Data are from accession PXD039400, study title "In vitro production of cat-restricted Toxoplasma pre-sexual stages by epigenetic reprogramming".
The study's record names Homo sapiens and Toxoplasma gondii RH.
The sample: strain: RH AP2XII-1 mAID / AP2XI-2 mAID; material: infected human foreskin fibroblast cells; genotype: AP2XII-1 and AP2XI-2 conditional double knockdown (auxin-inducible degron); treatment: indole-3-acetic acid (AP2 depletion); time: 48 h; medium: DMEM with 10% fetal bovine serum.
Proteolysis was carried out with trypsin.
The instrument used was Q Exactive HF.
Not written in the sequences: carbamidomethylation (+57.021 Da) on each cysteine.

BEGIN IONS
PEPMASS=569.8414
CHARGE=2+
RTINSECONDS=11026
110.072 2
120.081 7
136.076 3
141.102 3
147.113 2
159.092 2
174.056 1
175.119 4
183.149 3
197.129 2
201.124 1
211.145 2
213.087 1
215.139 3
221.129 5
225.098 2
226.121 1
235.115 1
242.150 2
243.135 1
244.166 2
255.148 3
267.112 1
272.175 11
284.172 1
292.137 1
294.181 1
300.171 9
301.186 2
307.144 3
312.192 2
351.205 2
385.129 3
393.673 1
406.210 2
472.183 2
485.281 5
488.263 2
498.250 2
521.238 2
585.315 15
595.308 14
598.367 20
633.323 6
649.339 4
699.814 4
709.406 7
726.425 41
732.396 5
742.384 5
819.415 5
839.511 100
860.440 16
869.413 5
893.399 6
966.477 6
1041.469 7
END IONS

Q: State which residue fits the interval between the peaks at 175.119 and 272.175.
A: A residue mass of 97.053, that of proline (P), matches the observed gap of 97.056.

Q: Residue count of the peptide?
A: Residues: 9.

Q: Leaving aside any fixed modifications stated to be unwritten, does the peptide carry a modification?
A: Negative.

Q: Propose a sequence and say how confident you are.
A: {"LWIQLNVPR": "99%"}

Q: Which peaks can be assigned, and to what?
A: 839.511 (y7), 726.425 (y6), 598.367 (y5), 272.175 (y2), 300.171 (b2), 709.406 (y6-NH3), 485.281 (y4), 175.119 (y1), 255.148 (y2-NH3), 242.150 (IQ internal), 197.129 (VP internal), 159.092 (immonium W)

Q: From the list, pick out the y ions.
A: y1, y2, y4, y5, y6 and y7.

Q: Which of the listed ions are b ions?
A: b2.

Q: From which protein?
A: Proteasome activator subunit, putative (BN1205_000590, B6KHU2, Toxoplasma gondii), residues 151 to 159.